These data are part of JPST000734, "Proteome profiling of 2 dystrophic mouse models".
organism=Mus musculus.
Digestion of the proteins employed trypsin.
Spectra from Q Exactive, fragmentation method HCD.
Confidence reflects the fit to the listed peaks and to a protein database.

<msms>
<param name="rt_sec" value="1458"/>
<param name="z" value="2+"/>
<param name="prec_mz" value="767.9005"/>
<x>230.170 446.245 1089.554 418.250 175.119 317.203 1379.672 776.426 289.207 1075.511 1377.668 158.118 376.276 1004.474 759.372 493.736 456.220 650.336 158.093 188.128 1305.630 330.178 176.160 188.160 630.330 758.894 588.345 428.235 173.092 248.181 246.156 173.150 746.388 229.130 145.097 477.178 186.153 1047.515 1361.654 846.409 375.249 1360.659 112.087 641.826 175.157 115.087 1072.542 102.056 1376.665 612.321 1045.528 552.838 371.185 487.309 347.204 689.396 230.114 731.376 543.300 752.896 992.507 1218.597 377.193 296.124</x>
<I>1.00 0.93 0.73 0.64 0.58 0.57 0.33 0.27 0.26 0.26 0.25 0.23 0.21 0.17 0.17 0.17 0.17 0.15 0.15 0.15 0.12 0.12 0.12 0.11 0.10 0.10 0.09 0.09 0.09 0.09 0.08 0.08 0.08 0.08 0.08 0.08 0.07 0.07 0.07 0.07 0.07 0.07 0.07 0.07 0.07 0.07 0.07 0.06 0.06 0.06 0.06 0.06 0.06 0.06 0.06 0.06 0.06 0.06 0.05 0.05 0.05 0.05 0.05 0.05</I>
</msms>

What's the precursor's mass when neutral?
1533.786 Da, i.e. (m/z − 1.00728) × 2.

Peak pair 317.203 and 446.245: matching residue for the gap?
Difference 129.042, in line with glutamate (E) (residue mass 129.043).

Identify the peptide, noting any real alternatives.
[TMT6plex]-SEPSESTGAITAR
Est. probability: 0.99
Competing matches: none

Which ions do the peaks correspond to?
immonium E (102.056) | immonium R-NH3 (112.087) | int. TA-CO (145.097) | y1-NH3 (158.093) | int. TA (173.092) | y1 (175.119) | y2-NH3 (229.130) | int. TGA (230.114) | tag ion (230.170) | y2 (246.156) | a1 (289.207) | b1 (317.203) | y3-NH3 (330.178) | y3 (347.204) | a2 (418.250) | b2-H2O (428.235) | b2 (446.245) | b3 (543.300) | y6 (588.345) | b4-H2O (612.321) | b4 (630.330) | y7 (689.396) | a5 (731.376) | precursor-H2O^2 (758.894) | b5 (759.372) | y8 (776.426) | b6 (846.409) | y10 (992.507) | b8 (1004.474) | a9 (1047.515) | b9 (1075.511) | y11 (1089.554) | y12 (1218.597)

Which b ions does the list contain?
b1, b2, b3, b4, b5, b6, b8 and b9.